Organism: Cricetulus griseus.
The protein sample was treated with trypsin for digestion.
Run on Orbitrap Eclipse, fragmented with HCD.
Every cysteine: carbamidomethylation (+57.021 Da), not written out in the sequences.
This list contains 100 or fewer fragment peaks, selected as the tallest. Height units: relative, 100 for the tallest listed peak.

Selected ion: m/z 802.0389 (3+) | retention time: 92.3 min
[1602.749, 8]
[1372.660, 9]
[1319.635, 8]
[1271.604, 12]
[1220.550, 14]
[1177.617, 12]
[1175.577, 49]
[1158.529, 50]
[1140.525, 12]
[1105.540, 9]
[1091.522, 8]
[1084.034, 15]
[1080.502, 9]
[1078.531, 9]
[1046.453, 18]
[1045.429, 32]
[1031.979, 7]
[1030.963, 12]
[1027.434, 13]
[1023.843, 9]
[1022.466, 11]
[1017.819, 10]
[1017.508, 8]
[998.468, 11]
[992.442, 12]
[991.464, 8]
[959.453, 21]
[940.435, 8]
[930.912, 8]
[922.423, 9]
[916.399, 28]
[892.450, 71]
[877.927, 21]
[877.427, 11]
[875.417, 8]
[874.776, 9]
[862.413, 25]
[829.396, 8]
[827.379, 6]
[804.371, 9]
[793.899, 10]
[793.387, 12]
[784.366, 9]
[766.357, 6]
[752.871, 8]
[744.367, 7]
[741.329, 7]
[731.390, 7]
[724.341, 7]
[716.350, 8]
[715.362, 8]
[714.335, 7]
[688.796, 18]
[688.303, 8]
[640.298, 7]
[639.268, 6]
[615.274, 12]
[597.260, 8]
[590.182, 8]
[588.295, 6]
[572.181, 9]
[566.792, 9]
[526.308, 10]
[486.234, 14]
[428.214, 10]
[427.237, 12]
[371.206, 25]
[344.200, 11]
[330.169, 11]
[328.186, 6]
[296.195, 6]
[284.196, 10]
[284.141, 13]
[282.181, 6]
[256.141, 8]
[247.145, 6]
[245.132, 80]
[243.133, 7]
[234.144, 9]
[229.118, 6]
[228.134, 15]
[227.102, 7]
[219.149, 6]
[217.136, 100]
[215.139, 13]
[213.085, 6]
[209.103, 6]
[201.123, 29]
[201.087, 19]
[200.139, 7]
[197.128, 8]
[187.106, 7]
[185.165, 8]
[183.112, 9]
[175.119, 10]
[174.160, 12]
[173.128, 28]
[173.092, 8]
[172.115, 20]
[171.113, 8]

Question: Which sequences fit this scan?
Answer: MLVTVEEDDTILEDSVEN(+0.98)HSK (secure)

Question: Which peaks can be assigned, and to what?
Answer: 217.14: a2; 234.14: y2; 245.13: b2; 330.17: int. TVE; 344.20: b3; 371.21: y3; 427.24: b4-H2O; 486.23: y4; 526.31: b5-H2O; 597.26: y5-H2O; 615.27: y5; 714.34: y6; 916.40: y8; 930.91: y16²⁺; 1022.47: y18-NH3²⁺; 1027.43: y9-H2O; 1030.96: y18²⁺; 1045.43: y9; 1080.50: y19²⁺; 1140.53: y10-H2O; 1158.53: y10; 1271.60: y11; 1372.66: y12

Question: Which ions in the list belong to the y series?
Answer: y2, y3, y4, y5, y6, y8, y9, y10, y11, y12, y16, y18 and y19.

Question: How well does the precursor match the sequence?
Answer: The error is -2.1 ppm relative to the theoretical m/z of 802.0406.